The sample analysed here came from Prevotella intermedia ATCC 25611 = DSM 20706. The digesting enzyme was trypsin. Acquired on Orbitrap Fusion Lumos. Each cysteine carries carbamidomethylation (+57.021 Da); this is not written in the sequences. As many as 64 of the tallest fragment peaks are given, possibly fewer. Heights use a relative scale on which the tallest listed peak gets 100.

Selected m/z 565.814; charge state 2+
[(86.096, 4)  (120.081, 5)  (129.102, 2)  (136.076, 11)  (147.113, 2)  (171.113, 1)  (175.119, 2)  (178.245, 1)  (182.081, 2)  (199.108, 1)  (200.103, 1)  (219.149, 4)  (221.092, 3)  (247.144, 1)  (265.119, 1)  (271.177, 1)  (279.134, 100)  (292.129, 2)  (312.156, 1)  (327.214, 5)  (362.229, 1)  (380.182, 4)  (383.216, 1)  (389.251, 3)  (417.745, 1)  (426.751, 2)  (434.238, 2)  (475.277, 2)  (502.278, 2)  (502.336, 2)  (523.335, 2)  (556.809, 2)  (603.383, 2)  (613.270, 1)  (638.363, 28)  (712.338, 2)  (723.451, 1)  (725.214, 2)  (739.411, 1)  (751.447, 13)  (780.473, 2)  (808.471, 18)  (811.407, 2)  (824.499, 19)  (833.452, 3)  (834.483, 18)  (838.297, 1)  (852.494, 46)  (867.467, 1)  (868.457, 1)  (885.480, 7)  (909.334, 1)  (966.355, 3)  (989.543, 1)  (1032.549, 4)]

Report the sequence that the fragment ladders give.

The precursor has m/z 565.814 and charge 2+, which gives a neutral mass of 1129.613 Da.

y series, reading in from the C-terminus, initial value water plus a proton (19.018):
y1 182.081: +163.063 = Y
y2 279.134: +97.053 = P
y3 380.182: +101.048 = T
Intact peptide (MH+) less the final y ion: 750.44 = a gap that this step does not resolve

b series, reading in from the N-terminus, initial value a proton (1.007):
b2 171.113: +170.106 = a gap (could be A + V, or G + L/I, in either order)
b3 327.214: +156.101 = R
b5 523.335: +196.121 = a gap (could be P + V, in either order)
b6 638.363: +115.028 = D
b7 751.447: +113.084 = L/I
b8 852.494: +101.047 = T
Delta mass, final b ion to full peptide (MH+ minus water): 260.12 = a gap (could be L/I + M(+15.99), or P + Y, in either order)

Putting the steps together: [gap 170.106]R[gap 196.121]DLTPY. This is not a full sequence. L is written for L/I.

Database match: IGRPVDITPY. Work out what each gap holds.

The gap of 170.106 is IG, calculated 170.106.
The gap of 196.121 is PV, calculated 196.121.
Peptide mass: 1129.613 Da (calculated).

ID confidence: confident
Annotated peaks: immonium L/I = 86.10, immonium Y = 136.08, b2 = 171.11, y1 = 182.08, internal TP = 199.11, y2 = 279.13, internal PVD = 312.16, b3 = 327.21, y3 = 380.18, b8-H2O^2 = 417.75, b8^2 = 426.75, b9^2 = 475.28, b5 = 523.34, precursor-H2O^2 = 556.81, b6 = 638.36, a7 = 723.45, b7 = 751.45, a8 = 824.50, b8-H2O = 834.48, b8 = 852.49